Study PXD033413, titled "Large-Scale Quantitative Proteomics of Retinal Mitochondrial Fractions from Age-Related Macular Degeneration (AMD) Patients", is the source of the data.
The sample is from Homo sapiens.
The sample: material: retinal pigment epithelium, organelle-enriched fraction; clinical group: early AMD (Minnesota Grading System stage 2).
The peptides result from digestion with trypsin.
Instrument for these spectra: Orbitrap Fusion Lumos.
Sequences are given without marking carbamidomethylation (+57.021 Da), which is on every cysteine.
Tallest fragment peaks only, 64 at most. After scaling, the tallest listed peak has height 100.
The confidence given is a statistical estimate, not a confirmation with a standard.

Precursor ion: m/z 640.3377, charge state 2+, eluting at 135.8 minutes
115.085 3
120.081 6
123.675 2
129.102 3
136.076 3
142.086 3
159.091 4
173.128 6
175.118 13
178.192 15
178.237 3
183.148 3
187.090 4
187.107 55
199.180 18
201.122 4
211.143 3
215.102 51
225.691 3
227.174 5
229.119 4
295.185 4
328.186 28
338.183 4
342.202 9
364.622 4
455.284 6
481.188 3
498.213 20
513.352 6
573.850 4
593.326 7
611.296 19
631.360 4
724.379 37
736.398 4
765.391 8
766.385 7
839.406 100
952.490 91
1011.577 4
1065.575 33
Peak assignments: 175.118 (y1), 338.183 (y2), 498.213 (y3), 611.296 (y4), 724.379 (y5), 839.406 (y6), 952.490 (y7), 1065.575 (y8), 215.102 (b2), 328.186 (b3), 481.188 (y3-NH3), 187.107 (a2), 199.180 (internal-II-CO), 201.122 (internal-ID-CO), 227.174 (internal-II), 229.119 (internal-ID), 342.202 (internal-IID), 455.284 (internal-IIDL), 136.076 (immonium Y)
Possible identities:
1. DVIIDLLCYR (near certain)
Molecular formula: C57H94N14O17S; Theoretical neutral mass: 1278.6642 Da; Share of listed intensity explained: 82%; From protein: 2-oxoadipate dehydrogenase complex component E1 (DHTKD1, Q96HY7); Taxon: Homo sapiens